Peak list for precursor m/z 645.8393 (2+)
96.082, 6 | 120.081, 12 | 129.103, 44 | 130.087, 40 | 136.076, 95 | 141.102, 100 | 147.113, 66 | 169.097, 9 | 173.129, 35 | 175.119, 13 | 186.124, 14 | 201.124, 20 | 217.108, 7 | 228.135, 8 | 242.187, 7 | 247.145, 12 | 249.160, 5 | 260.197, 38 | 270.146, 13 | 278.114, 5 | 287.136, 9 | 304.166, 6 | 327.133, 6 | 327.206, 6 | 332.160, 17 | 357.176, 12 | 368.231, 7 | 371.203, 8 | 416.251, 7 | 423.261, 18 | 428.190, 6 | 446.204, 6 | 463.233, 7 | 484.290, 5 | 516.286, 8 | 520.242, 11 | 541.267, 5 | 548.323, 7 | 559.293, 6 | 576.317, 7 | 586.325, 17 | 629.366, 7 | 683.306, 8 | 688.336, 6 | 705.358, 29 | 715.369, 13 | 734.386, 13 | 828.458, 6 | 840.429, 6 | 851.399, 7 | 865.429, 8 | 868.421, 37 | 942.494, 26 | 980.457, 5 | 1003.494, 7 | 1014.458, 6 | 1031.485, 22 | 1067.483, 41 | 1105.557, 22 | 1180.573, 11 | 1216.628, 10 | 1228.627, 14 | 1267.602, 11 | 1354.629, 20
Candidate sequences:
* K(+57.02)YNLEYYLK, probability 55%
* (+57.02)-KYNLEYYLK, probability 35%
Positional isomers that this scan does not fully resolve.
Protein: Pyruvate carboxylase (SMACR_05967, A0A8S8ZUM7) | Protein positions: 689-697 | Taxon: Sordaria macrospora
Fragment matches, taking the likeliest candidate: y(1)-H2O at 129.10; y(1)-NH3 at 130.09; immonium Y at 136.08; y(1) at 147.11; int(NL) at 228.14; y(2)-H2O at 242.19; y(2) at 260.20; int(YN) at 278.11; int(YY) at 327.13; b(2)-NH3 at 332.16; int(NLE) at 357.18; y(3) at 423.26; b(3)-NH3 at 446.20; b(3) at 463.23; int(YNLE) at 520.24; a(4) at 548.32; b(4)-NH3 at 559.29; b(4) at 576.32; y(4) at 586.33; b(5)-NH3 at 688.34; b(5) at 705.36; y(5) at 715.37; y(6) at 828.46; a(6) at 840.43; b(6)-NH3 at 851.40; b(6) at 868.42; y(7) at 942.49; a(7) at 1003.49; b(7)-NH3 at 1014.46; b(7) at 1031.49; y(8) at 1105.56

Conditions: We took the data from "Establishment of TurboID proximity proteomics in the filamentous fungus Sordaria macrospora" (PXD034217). Species: Sordaria macrospora. Mycelium ground in liquid nitrogen, lysed, SDS-denatured; biotinylated proteins enriched on Strep-Tactin Sepharose, short SDS-PAGE, in-gel trypsin digest, C18 StageTips; nanoLC C18 50 cm, Q Exactive HF, HCD, label-free quantification (MaxQuant). Experimental condition: material: mycelium; medium: Sordaria Westergaard's medium with 50 nM biotin and 40 mg/L arginine; time: 4 days growth; treatment: biotin boost 10 µM, 30 min; extract: biotin affinity purification (Strep-Tactin). Proteins were subjected to digestion with trypsin. MS used: Q Exactive HF. The software merged each recognised isotope cluster into one peak at charge 1.